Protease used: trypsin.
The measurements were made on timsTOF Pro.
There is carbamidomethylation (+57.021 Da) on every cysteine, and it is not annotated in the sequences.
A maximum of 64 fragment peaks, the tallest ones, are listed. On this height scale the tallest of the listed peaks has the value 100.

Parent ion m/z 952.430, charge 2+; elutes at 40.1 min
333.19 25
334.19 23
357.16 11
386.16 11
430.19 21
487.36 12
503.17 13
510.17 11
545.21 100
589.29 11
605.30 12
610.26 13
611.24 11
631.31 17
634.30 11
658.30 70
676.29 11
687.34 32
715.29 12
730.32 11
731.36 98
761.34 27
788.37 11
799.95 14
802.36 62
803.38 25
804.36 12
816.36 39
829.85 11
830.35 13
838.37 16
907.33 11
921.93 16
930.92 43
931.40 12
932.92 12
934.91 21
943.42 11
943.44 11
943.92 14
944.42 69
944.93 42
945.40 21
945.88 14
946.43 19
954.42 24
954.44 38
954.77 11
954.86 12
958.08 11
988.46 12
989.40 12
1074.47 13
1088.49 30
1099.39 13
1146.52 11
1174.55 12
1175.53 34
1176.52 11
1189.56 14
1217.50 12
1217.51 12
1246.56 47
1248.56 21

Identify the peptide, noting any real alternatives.
DLNSDIGTDK(+43.01)DPEQWK
How sure: probable, 90%

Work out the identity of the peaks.
333.19 y2, 430.19 b4, 545.21 b5, 658.30 b6, 687.34 y5, 788.37 a8, 802.36 y6, 816.36 b8, 829.85 y14-NH3 2+, 830.35 y14-NH3 2+ isotope, 838.37 y14 2+, 931.40 b9, 943.42 parent-H2O 2+, 943.92 parent-NH3 2+, 1088.49 y8, 1217.51 b11, 1246.56 y10

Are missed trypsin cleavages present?
Count: 0.

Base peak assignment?
Assignment for m/z 545.21: b5, i.e. the first 5 residues (DLNSD), charge 1+.

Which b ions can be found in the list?
b4, b5, b6, b8, b9 and b11.

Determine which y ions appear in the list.
y2, y5, y6, y8, y10 and y14.